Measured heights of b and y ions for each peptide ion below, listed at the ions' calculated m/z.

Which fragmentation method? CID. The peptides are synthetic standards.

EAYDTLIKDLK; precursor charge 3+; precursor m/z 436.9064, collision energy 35
252.163 / 13% (y4++)
260.197 / 24% (y2+)
308.705 / 7% (y5++)
364.150 / 4% (b3+)
365.247 / 16% (y6++)
375.224 / 2% (y3+)
415.771 / 43% (y7++)
473.284 / 100% (y8++)
525.261 / 9% (b9++)
554.816 / 82% (y9++)

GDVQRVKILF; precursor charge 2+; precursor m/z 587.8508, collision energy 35
166.086 / 2% (y1+)
272.124 / 3% (b3+)
279.170 / 20% (y2+)
310.213 / 2% (y5++)
392.254 / 10% (y3+)
400.183 / 2% (b4+)
448.769 / 73% (b8++)
452.292 / 3% (y7++)
501.827 / 93% (y8++)
505.311 / 100% (b9++)
520.349 / 10% (y4+)
556.284 / 19% (b5+)
559.340 / 52% (y9++)
619.418 / 3% (y5+)
655.352 / 26% (b6+)
775.519 / 4% (y6+)
783.447 / 45% (b7+)
896.531 / 31% (b8+)
903.577 / 3% (y7+)
1009.615 / 6% (b9+)

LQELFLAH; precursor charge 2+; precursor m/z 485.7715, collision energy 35
156.077 / 11% (y1+)
227.114 / 7% (y2+)
242.150 / 57% (b2+)
340.198 / 10% (y3+)
371.193 / 14% (b3+)
429.229 / 12% (y7++)
600.350 / 24% (y5+)
631.345 / 4% (b5+)
729.393 / 100% (y6+)
744.429 / 3% (b6+)
815.466 / 6% (b7+)
857.452 / 3% (y7+)